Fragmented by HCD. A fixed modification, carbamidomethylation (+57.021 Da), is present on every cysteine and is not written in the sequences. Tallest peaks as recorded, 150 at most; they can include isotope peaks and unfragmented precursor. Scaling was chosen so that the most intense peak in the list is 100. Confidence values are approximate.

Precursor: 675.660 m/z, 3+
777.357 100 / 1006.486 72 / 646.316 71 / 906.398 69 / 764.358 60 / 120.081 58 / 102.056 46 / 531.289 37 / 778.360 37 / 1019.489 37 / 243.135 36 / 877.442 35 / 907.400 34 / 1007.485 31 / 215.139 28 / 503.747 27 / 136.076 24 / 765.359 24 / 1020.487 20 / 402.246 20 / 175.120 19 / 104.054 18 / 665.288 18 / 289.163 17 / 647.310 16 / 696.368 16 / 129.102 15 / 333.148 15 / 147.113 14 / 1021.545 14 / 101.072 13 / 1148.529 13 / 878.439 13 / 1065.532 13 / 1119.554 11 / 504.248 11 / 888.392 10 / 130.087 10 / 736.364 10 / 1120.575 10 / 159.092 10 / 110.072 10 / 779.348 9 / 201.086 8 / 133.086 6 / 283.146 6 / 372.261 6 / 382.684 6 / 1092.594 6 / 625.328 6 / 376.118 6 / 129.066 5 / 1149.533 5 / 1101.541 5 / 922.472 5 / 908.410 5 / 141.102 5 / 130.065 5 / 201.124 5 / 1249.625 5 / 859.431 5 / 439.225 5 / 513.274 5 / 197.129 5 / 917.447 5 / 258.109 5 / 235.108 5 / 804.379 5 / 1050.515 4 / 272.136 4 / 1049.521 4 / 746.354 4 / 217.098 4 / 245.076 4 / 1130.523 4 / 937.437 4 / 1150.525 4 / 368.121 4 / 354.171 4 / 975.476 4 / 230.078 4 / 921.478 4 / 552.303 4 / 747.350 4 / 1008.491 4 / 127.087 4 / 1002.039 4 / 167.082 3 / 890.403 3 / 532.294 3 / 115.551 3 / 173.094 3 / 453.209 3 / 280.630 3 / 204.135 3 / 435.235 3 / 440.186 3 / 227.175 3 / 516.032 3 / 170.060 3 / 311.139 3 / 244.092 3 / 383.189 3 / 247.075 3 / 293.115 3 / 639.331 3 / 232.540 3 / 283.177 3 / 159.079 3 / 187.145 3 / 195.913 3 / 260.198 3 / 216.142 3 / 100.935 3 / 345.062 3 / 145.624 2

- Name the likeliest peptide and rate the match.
  PTVHDDVLELEMDELNR
Conf.: 99%
Alternatives: none close

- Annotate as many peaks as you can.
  [(175.120, "y1+"), (289.163, "y2+"), (402.246, "y3+"), (531.289, "y4+"), (646.316, "y5+"), (777.357, "y6+"), (906.398, "y7+"), (1019.489, "y8+"), (1148.529, "y9+"), (435.235, "b4+"), (665.288, "b6+"), (333.148, "b6++"), (764.358, "b7+"), (382.684, "b7++"), (877.442, "b8+"), (439.225, "b8++"), (1006.486, "b9+"), (503.747, "b9++"), (272.136, "y2-NH3+"), (513.274, "y4-H2O+"), (888.392, "y7-H2O+"), (1130.523, "y9-H2O+"), (746.354, "b7-H2O+"), (859.431, "b8-H2O+"), (736.364, "a7+"), (201.124, "internal-TV"), (215.139, "internal-LE-CO"), (243.135, "internal-LE"), (245.076, "internal-DE"), (247.075, "internal-MD"), (368.121, "internal-HDD"), (376.118, "internal-EMD"), (453.209, "internal-TVHD"), (102.056, "imm. E"), (104.054, "imm. M"), (110.072, "imm. H"), (216.142, "internal-LE-CO iso1"), (383.189, "b7++ iso1"), (504.248, "b9++ iso1"), (532.294, "y4+ iso1"), (765.359, "b7+ iso1"), (778.360, "y6+ iso1"), (878.439, "b8+ iso1"), (907.400, "y7+ iso1"), (908.410, "y7+ iso2"), (1007.485, "b9+ iso1"), (1008.491, "b9+ iso2"), (1020.487, "y8+ iso1"), (1149.533, "y9+ iso1")]

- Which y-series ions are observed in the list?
  y1, y2, y3, y4, y5, y6, y7, y8 and y9.

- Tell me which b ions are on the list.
  b4, b6, b7, b8 and b9.

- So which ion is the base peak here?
  The ion y6+ accounts for m/z 777.357: the last 6 residues (MDELNR), charge 1+.

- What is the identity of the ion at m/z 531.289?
  m/z 531.289 corresponds to y4+, i.e. the last 4 residues (ELNR), charge 1+.